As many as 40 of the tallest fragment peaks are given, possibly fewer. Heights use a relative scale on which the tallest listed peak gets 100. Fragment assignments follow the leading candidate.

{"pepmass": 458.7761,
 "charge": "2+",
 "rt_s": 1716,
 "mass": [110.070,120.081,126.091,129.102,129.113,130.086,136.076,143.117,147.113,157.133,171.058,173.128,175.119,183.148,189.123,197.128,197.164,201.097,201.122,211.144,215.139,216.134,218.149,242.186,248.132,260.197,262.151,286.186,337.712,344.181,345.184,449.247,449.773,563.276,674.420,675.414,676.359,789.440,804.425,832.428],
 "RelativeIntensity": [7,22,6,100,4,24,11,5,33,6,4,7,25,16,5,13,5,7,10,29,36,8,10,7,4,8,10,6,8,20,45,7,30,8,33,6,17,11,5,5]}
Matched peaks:
129.102	y1-H2O
130.086	y1-NH3
147.113	y1
201.122	y2-NH3
215.139	a2
218.149	y2
337.712	y6++
449.773	parent-H2O++
674.420	y6
Proposed peptides:
#1 EISKLQAK [fairly confident, 90%]
PTMs: none
Molecular formula: C40H73N11O13
Explained intensity: 45%
Bonds covered: 3 of 7

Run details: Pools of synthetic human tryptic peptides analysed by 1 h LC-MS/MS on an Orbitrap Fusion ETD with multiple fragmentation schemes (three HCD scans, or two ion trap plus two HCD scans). Conditions of this sample: run type: standard. The technique used to fragment the peptides was HCD. Origin: chemical peptide synthesis.